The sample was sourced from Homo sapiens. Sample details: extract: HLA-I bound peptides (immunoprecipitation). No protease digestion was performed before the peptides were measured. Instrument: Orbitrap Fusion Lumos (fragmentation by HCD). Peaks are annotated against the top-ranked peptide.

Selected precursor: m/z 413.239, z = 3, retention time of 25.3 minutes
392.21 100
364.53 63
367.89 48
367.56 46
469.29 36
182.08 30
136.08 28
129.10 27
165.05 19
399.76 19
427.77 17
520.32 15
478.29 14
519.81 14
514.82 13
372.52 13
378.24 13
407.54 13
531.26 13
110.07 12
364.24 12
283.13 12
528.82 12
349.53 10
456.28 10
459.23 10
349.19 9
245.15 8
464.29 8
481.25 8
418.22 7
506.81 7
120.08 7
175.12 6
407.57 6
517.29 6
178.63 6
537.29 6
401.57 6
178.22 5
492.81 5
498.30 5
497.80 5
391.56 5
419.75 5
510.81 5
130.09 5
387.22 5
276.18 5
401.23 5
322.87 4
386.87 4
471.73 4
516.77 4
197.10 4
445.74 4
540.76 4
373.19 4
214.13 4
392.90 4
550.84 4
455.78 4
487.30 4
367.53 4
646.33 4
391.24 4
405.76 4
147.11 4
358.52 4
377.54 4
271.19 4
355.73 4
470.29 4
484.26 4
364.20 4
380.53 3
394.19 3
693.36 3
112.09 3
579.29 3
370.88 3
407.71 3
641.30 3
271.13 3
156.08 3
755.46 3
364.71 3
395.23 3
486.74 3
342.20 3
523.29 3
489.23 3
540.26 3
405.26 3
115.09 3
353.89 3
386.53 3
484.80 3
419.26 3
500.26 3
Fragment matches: Imm-R-NH3 112.09 | Imm-Y 136.08 | y1 182.08 | y2 283.13 | b7++ 378.24 | b8-NH3++ 419.26 | b8++ 427.77 | b9-H2O++ 469.29 | b9++ 478.29 | b10-H2O++ 519.81 | b10-H2O++ M+1 520.32 | b10++ 528.82 | y5 540.26 | b7 755.46
Best candidate: RRLKGSGVTTY - 0.99
Molecular formula: C53H92N18O16 | Calculated mass: 1236.6939 Da | Intensity explained: 22% | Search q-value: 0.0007 | Observed mass: 1236.695 Da | Order not fixed by the main ion series: R1-S6